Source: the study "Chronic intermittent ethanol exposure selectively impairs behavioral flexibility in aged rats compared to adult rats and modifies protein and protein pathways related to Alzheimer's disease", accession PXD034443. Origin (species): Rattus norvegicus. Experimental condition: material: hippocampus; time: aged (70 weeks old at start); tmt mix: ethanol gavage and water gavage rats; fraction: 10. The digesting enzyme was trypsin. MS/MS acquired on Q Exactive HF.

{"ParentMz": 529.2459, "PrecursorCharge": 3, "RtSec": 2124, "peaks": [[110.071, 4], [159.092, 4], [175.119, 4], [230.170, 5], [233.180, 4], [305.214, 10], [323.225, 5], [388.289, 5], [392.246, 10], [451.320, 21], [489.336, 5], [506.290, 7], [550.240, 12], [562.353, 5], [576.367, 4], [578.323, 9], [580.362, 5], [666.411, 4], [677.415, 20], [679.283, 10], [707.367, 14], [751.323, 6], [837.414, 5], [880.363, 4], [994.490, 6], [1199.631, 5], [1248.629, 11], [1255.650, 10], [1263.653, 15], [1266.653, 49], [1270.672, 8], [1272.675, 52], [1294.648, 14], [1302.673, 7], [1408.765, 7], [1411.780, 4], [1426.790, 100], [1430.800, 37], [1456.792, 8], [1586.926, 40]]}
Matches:
1. (+304.21)-SWEEAESQC(+57.02)R, probability 0.90
Formula: C59[13C]7H101N17[15N]2O24S | Mass error: -0.3 ppm | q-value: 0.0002 | Protein match: Brevican core protein (Bcan, P55068) | Residues: 684-693
Labelled peaks: b3+ (707.37), y4+ (550.24), b1+ (392.25), y5+ (679.28), tag ion (305.21), b2+ (578.32), immonium W (159.09), y1+ (175.12)